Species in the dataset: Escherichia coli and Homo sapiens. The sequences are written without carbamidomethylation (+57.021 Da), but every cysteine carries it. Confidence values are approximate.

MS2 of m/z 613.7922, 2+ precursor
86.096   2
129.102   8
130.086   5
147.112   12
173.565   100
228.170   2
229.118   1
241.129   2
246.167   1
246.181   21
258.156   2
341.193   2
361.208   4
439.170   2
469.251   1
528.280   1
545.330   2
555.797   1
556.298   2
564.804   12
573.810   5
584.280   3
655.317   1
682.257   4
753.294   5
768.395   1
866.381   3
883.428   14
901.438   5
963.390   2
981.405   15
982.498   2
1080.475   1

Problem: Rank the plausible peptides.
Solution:
1. TRT(+79.97)QDAIDVK (98%)

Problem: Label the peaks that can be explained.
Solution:
- 147.112: y1
- 246.181: y2
- 361.208: y3
- 545.330: y5
- 258.156: b2
- 439.170: b3
- 682.257: b5
- 753.294: b6
- 866.381: b7
- 981.405: b8
- 1080.475: b9
- 129.102: y1-H2O
- 130.086: y1-NH3
- 228.170: y2-H2O
- 241.129: b2-NH3
- 341.193: b3-H3PO4
- 469.251: b4-H3PO4
- 584.280: b5-H3PO4
- 655.317: b6-H3PO4
- 768.395: b7-H3PO4
- 883.428: b8-H3PO4
- 963.390: b8-H2O
- 982.498: b9-H3PO4
- 564.804: precursor-H3PO4 2+
- 229.118: internal-ID
- 86.096: immonium L/I

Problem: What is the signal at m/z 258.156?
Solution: m/z 258.156 represents b2, namely the first 2 residues (TR), charge 1+.

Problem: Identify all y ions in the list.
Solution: y1, y2, y3 and y5.